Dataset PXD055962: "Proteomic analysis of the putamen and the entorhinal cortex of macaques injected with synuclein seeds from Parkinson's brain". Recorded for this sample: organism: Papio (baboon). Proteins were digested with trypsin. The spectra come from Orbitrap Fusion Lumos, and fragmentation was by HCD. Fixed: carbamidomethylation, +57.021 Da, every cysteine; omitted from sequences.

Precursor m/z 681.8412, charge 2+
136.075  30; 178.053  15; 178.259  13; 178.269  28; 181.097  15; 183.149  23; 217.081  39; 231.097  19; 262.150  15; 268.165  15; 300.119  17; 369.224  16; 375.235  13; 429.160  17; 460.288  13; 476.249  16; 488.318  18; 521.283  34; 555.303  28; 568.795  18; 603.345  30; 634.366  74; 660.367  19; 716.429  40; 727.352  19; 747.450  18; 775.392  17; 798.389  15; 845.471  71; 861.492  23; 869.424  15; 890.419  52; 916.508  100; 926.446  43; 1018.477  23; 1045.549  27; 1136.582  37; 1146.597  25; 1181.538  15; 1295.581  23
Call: TDTEAELDLISR (prob. 0.99)
Molecular formula: C56H95N15O24; Precursor error: +0.3 ppm; Explained intensity: 38%; Backbone bonds with an ion: 9 of 11; Precursor neutral mass: 1361.668 Da; Order not shown by the fragments: T1-D2, S11-R12
What each peak is: 262.150 = y2, 375.235 = y3, 488.318 = y4, 603.345 = y5, 716.429 = y6, 845.471 = y7, 916.508 = y8, 1045.549 = y9, 1146.597 = y10, 217.081 = b2, 300.119 = b3-H2O, 429.160 = b4-H2O
Probable second peptide in the scan: HAVVNLINYQDDAELATR/3 at m/z 681.35, with 460.288 = y4, 521.283 = b5, 634.366 = b6, 660.367 = y6, 747.450 = b7, 775.392 = y7, 861.492 = b8, 890.419 = y8, 1018.477 = y9, 1181.538 = y10, 1295.581 = y11